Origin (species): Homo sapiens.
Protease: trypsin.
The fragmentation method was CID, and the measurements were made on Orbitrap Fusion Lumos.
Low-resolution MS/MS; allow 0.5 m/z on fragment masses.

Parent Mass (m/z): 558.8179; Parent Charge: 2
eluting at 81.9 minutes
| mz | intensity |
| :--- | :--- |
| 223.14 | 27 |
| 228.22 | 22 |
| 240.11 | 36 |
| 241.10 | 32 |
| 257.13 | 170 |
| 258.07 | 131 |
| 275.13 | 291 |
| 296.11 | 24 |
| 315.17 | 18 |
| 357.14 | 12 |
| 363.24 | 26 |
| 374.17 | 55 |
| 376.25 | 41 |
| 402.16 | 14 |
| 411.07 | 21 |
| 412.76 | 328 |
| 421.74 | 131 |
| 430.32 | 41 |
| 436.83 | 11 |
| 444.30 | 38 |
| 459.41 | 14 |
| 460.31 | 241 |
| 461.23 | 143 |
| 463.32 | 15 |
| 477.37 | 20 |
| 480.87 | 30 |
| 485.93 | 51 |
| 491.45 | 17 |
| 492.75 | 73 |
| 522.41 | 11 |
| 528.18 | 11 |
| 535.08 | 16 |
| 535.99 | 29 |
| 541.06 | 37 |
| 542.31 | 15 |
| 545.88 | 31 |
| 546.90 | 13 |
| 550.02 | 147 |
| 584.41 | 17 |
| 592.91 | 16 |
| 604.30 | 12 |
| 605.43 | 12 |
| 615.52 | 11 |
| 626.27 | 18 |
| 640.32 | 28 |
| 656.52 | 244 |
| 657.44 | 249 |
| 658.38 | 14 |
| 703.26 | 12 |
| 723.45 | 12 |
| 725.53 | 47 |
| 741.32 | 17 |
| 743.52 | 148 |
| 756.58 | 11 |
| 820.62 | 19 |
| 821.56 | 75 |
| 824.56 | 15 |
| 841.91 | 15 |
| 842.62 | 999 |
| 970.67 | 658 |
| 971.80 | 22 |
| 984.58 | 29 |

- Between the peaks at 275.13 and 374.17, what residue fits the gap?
  The interval measures 99.04 and matches valine (V), residue mass 99.07.

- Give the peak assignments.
  y2 +QQ	275.13
y3 +V	374.17
y6 +PVS	657.44
b2 +[+229.1629]-MV	460.31
b4 +PV	656.52
b5 +S	743.52
b6 +V	842.62
b7 +Q	970.67
y2-H2O	257.13
y4-NH3	444.30
y6-NH3	640.32
b5-H2O	725.53
precursor-H2O++	550.02
y6 isotope	658.38
b7 isotope	971.80

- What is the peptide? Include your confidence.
  [+229.1629]-MVPVSVQQ
Chance of being right: 99%

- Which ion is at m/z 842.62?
  For m/z 842.62, the assignment is b6: the first 6 residues (MVPVSV), charge 1+.

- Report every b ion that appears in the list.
  b2, b4, b5, b6 and b7.

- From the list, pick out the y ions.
  y2, y3 and y6.

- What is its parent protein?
  Programmed cell death 6-interacting protein (PDCD6IP, Q8WUM4), residues 358 to 365.